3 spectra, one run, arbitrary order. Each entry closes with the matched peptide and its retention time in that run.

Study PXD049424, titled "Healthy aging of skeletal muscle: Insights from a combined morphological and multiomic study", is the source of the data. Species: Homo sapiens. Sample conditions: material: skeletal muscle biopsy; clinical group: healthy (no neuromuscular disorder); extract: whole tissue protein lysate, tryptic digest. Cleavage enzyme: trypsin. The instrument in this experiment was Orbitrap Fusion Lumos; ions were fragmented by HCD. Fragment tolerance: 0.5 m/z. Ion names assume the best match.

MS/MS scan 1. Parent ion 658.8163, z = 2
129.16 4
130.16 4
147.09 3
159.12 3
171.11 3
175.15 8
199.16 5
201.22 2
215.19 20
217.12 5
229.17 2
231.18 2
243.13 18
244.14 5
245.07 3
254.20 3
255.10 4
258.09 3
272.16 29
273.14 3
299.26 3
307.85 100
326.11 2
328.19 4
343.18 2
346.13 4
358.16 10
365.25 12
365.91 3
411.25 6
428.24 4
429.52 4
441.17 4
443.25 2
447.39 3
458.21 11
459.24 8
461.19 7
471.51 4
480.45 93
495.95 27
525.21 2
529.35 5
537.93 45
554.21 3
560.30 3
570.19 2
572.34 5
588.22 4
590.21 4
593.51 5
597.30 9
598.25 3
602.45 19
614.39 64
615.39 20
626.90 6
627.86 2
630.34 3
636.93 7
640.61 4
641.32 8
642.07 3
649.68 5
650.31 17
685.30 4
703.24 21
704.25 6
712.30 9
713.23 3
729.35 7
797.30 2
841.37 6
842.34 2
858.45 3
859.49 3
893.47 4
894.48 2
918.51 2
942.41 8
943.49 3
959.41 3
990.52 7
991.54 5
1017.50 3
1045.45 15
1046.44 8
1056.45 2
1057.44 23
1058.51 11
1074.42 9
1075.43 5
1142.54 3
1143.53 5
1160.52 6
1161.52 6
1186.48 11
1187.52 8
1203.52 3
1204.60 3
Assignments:
175.15: y1 +R
272.16: y2 +P
428.24: y3 +R
614.39: y4 +W
729.35: y5 +D
365.25: y5++
858.45: y6 +E
959.41: y7 +T
480.45: y7++
1074.42: y8 +D
537.93: y8++
1203.52: y9 +E
602.45: y9++
243.13: b2 +IE
358.16: b3 +D
459.24: b4 +T
588.22: b5 +E
703.24: b6 +D
1045.45: b8 +WR
1142.54: b9 +P
254.20: y2-H2O
255.10: y2-NH3
411.25: y3-NH3
597.30: y4-NH3
712.30: y5-NH3
841.37: y6-NH3
942.41: y7-NH3
1056.45: y8-H2O
1057.44: y8-NH3
1186.48: y9-NH3
441.17: b4-H2O
570.19: b5-H2O
685.30: b6-H2O
215.19: a2
560.30: a5
1017.50: a8
159.12: imm. W
598.25: y4-NH3 M+1
615.39: y4 M+1
704.25: b6 M+1
713.23: y5-NH3 M+1
842.34: y6-NH3 M+1
943.49: y7-NH3 M+1
1046.44: b8 M+1
1058.51: y8-NH3 M+1
1075.43: y8 M+1
1187.52: y9-NH3 M+1
Peptide: IEDTEDWRPR, near certain
RT (min): 32.2

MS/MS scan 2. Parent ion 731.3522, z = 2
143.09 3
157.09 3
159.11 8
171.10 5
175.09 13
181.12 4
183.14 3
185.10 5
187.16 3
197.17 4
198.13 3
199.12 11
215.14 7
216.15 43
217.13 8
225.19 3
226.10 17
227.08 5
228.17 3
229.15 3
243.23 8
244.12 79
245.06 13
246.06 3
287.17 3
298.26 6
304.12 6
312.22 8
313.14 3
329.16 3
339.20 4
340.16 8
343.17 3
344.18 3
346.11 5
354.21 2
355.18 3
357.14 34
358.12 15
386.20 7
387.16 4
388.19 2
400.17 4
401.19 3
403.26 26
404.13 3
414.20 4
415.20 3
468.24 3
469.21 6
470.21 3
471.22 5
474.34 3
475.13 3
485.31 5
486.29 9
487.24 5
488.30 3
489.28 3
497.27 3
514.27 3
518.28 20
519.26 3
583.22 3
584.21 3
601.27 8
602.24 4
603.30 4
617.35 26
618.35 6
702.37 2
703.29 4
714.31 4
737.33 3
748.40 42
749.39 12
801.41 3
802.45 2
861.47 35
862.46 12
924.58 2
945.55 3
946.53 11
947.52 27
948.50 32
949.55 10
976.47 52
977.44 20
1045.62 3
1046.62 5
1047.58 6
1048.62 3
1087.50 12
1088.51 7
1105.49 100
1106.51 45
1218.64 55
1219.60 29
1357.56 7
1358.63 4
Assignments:
175.09: y1 +R
304.12: y2 +E
403.26: y3 +V
518.28: y4 +D
617.35: y5 +V
748.40: y6 +M
861.47: y7 +L
976.47: y8 +D
1105.49: y9 +E
1218.64: y10 +I
244.12: b2 +NE
357.14: b3 +I
486.29: b4 +E
601.27: b5 +D
714.31: b6 +L
157.09: y1-H2O
287.17: y2-NH3
386.20: y3-NH3
1087.50: y9-H2O
226.10: b2-H2O
339.20: b3-H2O
340.16: b3-NH3
468.24: b4-H2O
469.21: b4-NH3
583.22: b5-H2O
584.21: b5-NH3
216.15: a2
329.16: a3
404.13: y3 M+1
519.26: y4 M+1
602.24: b5 M+1
618.35: y5 M+1
749.39: y6 M+1
862.46: y7 M+1
977.44: y8 M+1
1106.51: y9 M+1
1219.60: y10 M+1
Peptide: NEIEDLMVDVER, near certain
RT (min): 73.8

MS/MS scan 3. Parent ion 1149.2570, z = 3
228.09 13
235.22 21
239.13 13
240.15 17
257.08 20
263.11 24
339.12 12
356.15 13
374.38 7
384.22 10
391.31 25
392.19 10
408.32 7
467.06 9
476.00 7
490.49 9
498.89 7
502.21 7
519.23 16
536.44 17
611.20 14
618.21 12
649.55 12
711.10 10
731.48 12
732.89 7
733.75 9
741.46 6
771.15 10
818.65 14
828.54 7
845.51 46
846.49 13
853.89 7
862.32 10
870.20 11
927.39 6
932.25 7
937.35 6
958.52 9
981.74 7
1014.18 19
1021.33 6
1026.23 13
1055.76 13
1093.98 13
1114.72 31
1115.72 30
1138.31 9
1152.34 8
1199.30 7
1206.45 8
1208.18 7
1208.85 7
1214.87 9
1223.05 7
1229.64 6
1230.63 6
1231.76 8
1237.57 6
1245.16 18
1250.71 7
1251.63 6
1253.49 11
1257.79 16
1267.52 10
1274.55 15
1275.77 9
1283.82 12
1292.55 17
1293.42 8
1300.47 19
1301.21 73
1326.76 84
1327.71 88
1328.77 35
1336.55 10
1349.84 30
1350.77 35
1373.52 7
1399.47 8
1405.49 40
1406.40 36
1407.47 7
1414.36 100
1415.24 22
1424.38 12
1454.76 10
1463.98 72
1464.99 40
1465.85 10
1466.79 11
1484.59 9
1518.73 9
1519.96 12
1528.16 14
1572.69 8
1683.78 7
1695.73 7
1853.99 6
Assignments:
536.44: y4
649.55: y5 +L
958.52: y8 +IPV
1114.72: y10 +GV
1229.64: y11 +D
1326.76: y12 +P
1463.98: y13 +H
1206.45: y21++
1257.79: y22++ +C
1350.77: y24++ +VS
1528.16: y27++ +QVQ
263.11: b2 +YV
391.31: b3 +Q
519.23: b4 +Q
618.21: b5 +V
1349.84: b24++
1399.47: b25++ +V
731.48: y6-NH3
502.21: b4-NH3
235.22: a2
845.51: y7 or b7
1301.21: y23++ or b23++
1464.99: y13 M+1
Peptide: YVQQVQVSCFNELEVCIHPDGVIPVLTFLR, near certain
RT (min): 106.9